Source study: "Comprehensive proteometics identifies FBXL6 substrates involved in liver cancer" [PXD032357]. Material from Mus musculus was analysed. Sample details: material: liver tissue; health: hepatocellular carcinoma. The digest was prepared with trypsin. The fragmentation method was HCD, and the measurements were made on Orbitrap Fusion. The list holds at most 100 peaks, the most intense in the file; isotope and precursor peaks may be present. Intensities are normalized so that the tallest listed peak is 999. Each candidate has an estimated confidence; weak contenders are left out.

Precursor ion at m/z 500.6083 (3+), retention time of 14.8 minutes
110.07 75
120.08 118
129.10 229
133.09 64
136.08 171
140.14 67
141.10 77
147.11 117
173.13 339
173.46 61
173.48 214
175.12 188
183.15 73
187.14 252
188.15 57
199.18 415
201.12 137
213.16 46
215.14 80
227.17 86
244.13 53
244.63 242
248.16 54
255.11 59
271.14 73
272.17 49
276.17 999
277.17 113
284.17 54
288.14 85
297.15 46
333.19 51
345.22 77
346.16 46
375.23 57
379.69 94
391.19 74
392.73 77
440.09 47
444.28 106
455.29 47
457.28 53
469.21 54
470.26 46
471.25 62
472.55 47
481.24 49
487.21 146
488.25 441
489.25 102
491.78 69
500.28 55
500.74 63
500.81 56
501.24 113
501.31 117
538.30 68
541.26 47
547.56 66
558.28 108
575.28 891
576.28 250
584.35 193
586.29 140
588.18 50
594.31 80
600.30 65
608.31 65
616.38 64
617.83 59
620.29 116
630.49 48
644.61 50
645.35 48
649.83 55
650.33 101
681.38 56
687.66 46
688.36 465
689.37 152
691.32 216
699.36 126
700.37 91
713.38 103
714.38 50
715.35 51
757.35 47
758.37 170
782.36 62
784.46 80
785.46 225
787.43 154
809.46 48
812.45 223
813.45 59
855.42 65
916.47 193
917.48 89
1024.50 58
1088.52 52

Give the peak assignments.
276.17 = y2, 575.28 = y5, 688.36 = y6, 488.25 = y4, 199.18 = a2, 173.13 = int(IS-28), 576.28 = y5 iso1, 244.63 = y4^2, 812.45 = b6, 584.35 = b4, 916.47 = y8, 175.12 = y1, 787.43 = y7, 689.37 = y6 iso1, 487.21 = int(DK(+114.04)E), 586.29 = int(DK(+114.04)EV), 201.12 = int(IS), 277.17 = y2 iso1, 713.38 = b5, 489.25 = y4 iso1, 917.48 = y8 iso1, 227.17 = b2, 288.14 = y5^2, 784.46 = a6, 391.19 = y3, 600.30 = int(IDK(+114.04)E), 813.45 = b6 iso1, 469.21 = int(DK(+114.04)E-18), 213.16 = int(VI)

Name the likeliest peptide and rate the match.
LIDK(+114.04)EVISPDTR
Match confidence: 99%

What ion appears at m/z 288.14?
Peak m/z 288.14 -> y5^2: the last 5 residues (SPDTR), charge 2+.

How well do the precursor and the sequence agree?
The error is +2.6 ppm relative to the theoretical m/z of 500.6070.

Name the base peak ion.
For m/z 276.17, the assignment is y2: the last 2 residues (TR), charge 1+.

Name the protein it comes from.
NADH-cytochrome b5 reductase 3 (Cyb5r3, Q9DCN2), residues 47 to 58.